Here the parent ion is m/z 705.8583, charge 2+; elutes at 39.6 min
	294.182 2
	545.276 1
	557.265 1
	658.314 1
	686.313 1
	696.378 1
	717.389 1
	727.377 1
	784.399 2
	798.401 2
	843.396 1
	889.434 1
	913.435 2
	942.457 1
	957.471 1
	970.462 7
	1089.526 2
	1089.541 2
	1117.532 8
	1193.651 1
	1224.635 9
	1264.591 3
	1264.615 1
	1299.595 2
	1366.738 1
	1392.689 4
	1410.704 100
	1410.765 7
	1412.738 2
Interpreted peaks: 294.182 (y2), 1224.635 (y10), 557.265 (b5), 686.313 (b6), 913.435 (b8), 970.462 (b9), 1117.532 (b10), 1264.591 (b11), 658.314 (a6), 1089.526 (a10), 1410.704 (precursor)
Candidate: ADVDRELNGFFK
How sure: confident, 99%
Theoretical neutral mass: 1409.6939 Da
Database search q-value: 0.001
Neutral mass: 1409.702 Da

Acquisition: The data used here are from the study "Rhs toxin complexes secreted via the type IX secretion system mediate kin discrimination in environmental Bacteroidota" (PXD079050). Origin (species): Chryseobacterium nematophagum. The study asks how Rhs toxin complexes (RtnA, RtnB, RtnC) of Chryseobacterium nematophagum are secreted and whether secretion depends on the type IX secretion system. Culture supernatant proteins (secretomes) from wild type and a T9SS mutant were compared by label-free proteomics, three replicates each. Sample details: material: culture supernatant (secreted proteins); time: overnight culture; extract: TCA precipitation. The proteins were cleaved with trypsin. The instrument used was timsTOF HT.